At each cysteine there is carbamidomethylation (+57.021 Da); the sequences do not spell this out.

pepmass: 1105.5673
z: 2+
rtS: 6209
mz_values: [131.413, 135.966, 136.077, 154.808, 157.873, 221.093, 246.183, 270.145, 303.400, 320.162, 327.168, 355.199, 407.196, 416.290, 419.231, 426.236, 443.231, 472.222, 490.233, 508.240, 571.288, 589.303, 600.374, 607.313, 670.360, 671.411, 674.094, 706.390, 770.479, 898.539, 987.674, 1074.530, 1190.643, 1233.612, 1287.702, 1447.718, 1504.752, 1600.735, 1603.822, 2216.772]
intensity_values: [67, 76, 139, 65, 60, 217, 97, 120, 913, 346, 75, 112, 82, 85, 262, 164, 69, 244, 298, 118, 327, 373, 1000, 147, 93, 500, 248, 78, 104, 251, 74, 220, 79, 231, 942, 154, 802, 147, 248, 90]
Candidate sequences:
1. GYVSTVVGCPYEGAVAPSAVVK | 99%
Modifications: only the fixed ones | Molecular formula: C99H156N24O31S | Monoisotopic mass: 2209.1089 Da | Cleavages seen: 15 of 21 | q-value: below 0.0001 | Precursor neutral mass: 2209.120 Da
Peak identities: imm(Y) (136.077), b2+ (221.093), y2+ (246.183), b3+ (320.162), internal APSA (327.168), internal VAPS (355.199), b4+ (407.196), y4+ (416.290), b5-H2O+ (490.233), b5+ (508.240), b6-H2O+ (589.303), y6+ (600.374), b6+ (607.313), y7+ (671.411), y8+ (770.479), y10+ (898.539), y12+ (1190.643), y13+ (1287.702), y14+ (1447.718), y15+ (1504.752), y16+ (1603.822)

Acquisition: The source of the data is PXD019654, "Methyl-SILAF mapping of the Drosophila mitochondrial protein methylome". This sample is of Drosophila melanogaster origin. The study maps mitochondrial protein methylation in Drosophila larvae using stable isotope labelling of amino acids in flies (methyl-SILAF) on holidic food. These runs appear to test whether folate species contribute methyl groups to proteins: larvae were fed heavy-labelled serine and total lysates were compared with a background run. Proteins were subjected to digestion with trypsin. Peptide fragmentation: HCD.